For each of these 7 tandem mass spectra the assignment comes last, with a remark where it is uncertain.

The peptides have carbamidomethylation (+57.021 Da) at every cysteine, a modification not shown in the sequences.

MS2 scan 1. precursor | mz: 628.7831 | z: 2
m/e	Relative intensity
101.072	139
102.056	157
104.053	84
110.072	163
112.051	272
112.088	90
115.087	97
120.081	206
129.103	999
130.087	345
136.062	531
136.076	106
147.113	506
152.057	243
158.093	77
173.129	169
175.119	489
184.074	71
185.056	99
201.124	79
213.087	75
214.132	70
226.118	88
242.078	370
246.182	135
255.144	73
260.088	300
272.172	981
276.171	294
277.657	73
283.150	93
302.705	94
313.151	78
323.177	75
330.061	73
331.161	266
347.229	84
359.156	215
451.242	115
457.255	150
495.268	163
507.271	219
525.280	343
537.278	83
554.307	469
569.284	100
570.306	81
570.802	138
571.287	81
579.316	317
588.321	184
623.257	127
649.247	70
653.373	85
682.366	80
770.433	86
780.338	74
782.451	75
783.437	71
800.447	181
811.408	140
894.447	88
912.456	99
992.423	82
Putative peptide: DSGVFKPSS(+79.97)PR (prob. 0.85); alternatively DSGVFKPS(+79.97)SPR (prob. 0.05)
These differ only in where the modification sits.
Mods: phosphorylation on S9
Matched peaks, taking the likeliest candidate: 175.119 -> y1, 272.172 -> y2, 623.257 -> y5, 260.088 -> b3, 359.156 -> b4, 158.093 -> y1-NH3, 255.144 -> y2-NH3, 525.280 -> y5-H3PO4, 653.373 -> y6-H3PO4, 800.447 -> y7-H3PO4, 185.056 -> b2-H2O, 242.078 -> b3-H2O, 331.161 -> a4, 112.088 -> R-NH3 immonium, 120.081 -> F immonium

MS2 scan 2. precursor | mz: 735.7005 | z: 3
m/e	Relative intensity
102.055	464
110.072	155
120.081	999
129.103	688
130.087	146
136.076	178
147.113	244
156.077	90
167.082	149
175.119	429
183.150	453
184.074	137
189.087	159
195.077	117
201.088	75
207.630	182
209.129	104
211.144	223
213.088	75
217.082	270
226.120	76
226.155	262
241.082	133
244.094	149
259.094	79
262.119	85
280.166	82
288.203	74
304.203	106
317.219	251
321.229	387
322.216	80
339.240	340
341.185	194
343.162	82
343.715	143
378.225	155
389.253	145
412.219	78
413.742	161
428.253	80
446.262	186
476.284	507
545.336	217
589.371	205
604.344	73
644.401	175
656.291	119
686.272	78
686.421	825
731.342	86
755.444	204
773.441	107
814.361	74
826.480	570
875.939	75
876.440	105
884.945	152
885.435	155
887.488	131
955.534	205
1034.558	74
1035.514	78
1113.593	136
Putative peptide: KPLPDKAEDGTEAS(+79.97)PLSTIR (prob. 0.99)
Mods: phosphorylation on S14
Matched peaks: 175.119 -> y1, 288.203 -> y2, 389.253 -> y3, 476.284 -> y4, 589.371 -> y5, 686.421 -> y6, 343.715 -> y6 2+, 226.155 -> b2, 339.240 -> b3, 755.444 -> y7-H3PO4, 378.225 -> y7-H3PO4 2+, 826.480 -> y8-H3PO4, 413.742 -> y8-H3PO4 2+, 955.534 -> y9-H3PO4, 1113.593 -> y11-H3PO4, 884.945 -> y17-H3PO4 2+, 209.129 -> b2-NH3, 321.229 -> b3-H2O, 322.216 -> b3-NH3, 341.185 -> int PDK, 412.219 -> int PDKA, 656.291 -> int PDKAED, 102.055 -> E immonium

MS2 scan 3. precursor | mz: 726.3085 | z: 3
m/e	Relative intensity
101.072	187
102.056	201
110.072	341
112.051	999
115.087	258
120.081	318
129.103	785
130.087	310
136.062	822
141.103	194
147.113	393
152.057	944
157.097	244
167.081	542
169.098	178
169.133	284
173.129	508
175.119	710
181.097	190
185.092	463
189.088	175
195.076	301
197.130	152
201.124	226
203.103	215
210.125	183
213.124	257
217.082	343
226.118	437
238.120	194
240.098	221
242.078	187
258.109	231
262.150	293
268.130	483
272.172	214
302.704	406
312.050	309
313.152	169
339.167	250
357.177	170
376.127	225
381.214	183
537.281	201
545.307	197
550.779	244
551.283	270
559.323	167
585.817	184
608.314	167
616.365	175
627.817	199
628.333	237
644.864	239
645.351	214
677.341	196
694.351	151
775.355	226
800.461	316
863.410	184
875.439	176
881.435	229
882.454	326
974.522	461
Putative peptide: LTHNAAGSEPQS(+79.97)NFS(+79.97)TLSR (prob. 0.45); alternatively LTHNAAGS(+79.97)EPQSNFS(+79.97)TLSR (prob. 0.25); alternatively LTHNAAGSEPQS(+79.97)NFST(+79.97)LSR (prob. 0.10); alternatively another sequence or form (prob. 0.20)
These differ only in where the modification sits.
Matched peaks, taking the likeliest candidate: 175.119 -> y1, 262.150 -> y2, 537.281 -> b5, 608.314 -> b6, 545.307 -> y5-H3PO4, 197.130 -> b2-H2O, 863.410 -> b9-H2O, 101.072 -> Q immonium, 102.056 -> E immonium, 110.072 -> H immonium, 120.081 -> F immonium

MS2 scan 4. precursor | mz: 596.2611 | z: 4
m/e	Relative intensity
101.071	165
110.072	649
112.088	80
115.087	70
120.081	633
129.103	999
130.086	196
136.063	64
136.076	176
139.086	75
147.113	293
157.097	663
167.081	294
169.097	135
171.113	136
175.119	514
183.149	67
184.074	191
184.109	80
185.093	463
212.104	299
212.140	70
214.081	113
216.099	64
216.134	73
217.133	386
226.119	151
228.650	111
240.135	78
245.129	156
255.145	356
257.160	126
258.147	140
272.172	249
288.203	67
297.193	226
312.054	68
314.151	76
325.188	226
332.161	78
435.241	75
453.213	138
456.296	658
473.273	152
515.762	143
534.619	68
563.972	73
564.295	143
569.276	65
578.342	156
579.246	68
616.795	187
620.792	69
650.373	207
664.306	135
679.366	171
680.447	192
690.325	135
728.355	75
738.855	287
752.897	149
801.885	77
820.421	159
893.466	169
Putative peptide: SGS(+79.97)PTGGAPNPFSDHNEGHPALR (prob. 0.65); alternatively S(+79.97)GSPTGGAPNPFSDHNEGHPALR (prob. 0.20); alternatively another sequence or form (prob. 0.15)
These differ only in where the modification sits.
Matched peaks, taking the likeliest candidate: 175.119 -> y1, 288.203 -> y2, 456.296 -> y4, 228.650 -> y4 2+, 650.373 -> y6, 893.466 -> y8, 515.762 -> y9 2+, 616.795 -> y11 2+, 690.325 -> y12 2+, 738.855 -> y13 2+, 214.081 -> b3-H3PO4, 216.099 -> int TGG, 226.119 -> int GAP, 314.151 -> int PFS-H2O, 332.161 -> int PFS, 110.072 -> H immonium, 112.088 -> R-NH3 immonium, 120.081 -> F immonium

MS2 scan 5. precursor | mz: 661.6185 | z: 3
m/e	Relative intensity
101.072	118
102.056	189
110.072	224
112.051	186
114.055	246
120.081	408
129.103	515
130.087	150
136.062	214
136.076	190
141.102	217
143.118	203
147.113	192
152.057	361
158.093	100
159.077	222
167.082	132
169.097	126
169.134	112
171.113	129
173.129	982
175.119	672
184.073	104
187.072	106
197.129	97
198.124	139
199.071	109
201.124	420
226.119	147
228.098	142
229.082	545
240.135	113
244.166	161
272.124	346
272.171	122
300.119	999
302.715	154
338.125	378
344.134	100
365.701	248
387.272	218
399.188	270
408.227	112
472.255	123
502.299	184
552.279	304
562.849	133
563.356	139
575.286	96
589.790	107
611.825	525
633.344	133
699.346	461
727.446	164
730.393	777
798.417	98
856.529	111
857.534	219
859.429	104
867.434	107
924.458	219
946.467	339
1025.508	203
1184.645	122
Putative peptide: (+42.01)-ADAVEDAGS(+79.97)VSEPMDLVR (prob. 0.95)
Mods: acetylation on the N-terminus and phosphorylation on S9
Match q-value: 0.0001
Matched peaks: 175.119 -> y1, 387.272 -> y3, 502.299 -> y4, 633.344 -> y5, 730.393 -> y6, 365.701 -> y6 2+, 859.429 -> y7, 946.467 -> y8, 114.055 -> b1, 229.082 -> b2, 300.119 -> b3, 399.188 -> b4, 158.093 -> y1-NH3, 272.124 -> a3, 102.056 -> E immonium

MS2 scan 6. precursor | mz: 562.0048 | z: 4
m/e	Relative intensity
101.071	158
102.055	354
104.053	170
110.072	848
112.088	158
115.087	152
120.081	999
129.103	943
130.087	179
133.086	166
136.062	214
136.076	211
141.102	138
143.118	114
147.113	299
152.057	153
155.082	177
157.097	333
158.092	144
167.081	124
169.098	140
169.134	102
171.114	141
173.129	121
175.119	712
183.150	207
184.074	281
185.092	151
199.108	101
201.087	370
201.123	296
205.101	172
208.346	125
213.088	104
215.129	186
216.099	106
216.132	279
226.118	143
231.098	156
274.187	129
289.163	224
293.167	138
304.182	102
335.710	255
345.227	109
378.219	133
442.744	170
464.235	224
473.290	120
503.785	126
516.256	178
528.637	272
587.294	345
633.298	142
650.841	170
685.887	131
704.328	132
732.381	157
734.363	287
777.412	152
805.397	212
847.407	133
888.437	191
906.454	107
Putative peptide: TMSDKTS(+79.97)NPLDKDQMQGLR (prob. 0.30); alternatively TMS(+79.97)DKTSNPLDKDQMQGLR (prob. 0.30); alternatively TMSDKT(+79.97)SNPLDKDQMQGLR (prob. 0.20); alternatively T(+79.97)MSDKTSNPLDKDQMQGLR (prob. 0.10)
These differ only in where the modification sits.
Matched peaks, taking the likeliest candidate: 175.119 -> y1, 345.227 -> y3, 473.290 -> y4, 732.381 -> y6, 847.407 -> y7, 650.841 -> y11 2+, 158.092 -> y1-NH3, 587.294 -> y5-NH3, 205.101 -> a2, 101.071 -> Q immonium, 104.053 -> M immonium, 112.088 -> R-NH3 immonium

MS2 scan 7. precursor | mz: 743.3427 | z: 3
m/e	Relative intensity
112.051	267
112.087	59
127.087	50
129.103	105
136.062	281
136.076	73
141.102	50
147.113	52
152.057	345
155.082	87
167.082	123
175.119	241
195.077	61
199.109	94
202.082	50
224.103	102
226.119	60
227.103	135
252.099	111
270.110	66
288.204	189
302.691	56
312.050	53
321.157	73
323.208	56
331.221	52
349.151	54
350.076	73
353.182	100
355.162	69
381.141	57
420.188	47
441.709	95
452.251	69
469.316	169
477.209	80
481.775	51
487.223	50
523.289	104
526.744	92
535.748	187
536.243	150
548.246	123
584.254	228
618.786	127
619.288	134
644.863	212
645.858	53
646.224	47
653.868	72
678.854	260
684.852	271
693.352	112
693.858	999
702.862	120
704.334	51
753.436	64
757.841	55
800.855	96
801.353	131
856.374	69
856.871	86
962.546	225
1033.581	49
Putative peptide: (+42.01)-S(+79.97)AS(+79.97)PAGAPPTGVAPNGPQPPKK (prob. 0.85); alternatively another sequence or form (prob. 0.15)
Mods: acetylation on the N-terminus, phosphorylation on S1 and phosphorylation on S3
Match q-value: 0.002
Matched peaks: 147.113 -> y1, 469.316 -> y4, 962.546 -> y9, 481.775 -> y9 2+, 1033.581 -> y10, 645.858 -> y13 2+, 129.103 -> y1-H2O, 350.076 -> b3-H3PO4, 646.224 -> b7-H3PO4

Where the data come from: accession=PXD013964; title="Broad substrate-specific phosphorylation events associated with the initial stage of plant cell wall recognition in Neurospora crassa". Taxon: Neurospora crassa. Digestion of the proteins employed trypsin. The mass spectrometer was Q Exactive.